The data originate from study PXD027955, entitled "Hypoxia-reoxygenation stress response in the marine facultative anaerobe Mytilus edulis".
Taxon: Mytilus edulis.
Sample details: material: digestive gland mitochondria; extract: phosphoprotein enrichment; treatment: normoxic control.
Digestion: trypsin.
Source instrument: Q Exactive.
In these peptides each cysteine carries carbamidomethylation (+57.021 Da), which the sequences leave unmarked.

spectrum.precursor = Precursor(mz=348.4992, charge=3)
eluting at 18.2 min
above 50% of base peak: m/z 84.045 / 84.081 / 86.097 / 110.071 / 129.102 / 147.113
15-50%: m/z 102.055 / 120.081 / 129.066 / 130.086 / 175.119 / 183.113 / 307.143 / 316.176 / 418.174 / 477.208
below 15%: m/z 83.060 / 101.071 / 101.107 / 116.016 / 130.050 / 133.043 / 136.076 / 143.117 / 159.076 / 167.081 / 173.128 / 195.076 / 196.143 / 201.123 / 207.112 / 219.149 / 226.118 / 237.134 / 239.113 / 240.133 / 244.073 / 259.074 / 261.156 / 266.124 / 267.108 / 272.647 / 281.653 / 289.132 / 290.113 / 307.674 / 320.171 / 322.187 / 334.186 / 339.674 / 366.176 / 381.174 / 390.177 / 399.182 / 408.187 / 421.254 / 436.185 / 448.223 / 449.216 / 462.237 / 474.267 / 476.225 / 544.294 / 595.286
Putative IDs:
1. EVHELECK [0.99]
Calculated monoisotopic mass: 1042.4753 Da; Error: +0.4 ppm; Bond coverage: 5 of 7; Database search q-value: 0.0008; Protein match: NAP1L1 (MEDL_5331, A0A8S3Q040); Residues: 99-106; Taxon: Mytilus edulis; Residues whose order the peaks leave open: E1-V2, E4-L5
What each peak is:
147.113,y1
307.143,y2
436.185,y3
408.187,y6++
366.176,b3
129.102,y1-H2O
130.086,y1-NH3
289.132,y2-H2O
290.113,y2-NH3
418.174,y3-H2O
399.182,y6-H2O++
477.208,b4-H2O
102.055,a1
201.123,a2
237.134,int(VH)
239.113,int(HE-CO)
267.108,int(HE)
84.045,immonium E-H2O
84.081,immonium K-NH3
86.097,immonium L/I
101.107,immonium K
110.071,immonium H
133.043,immonium C(cam)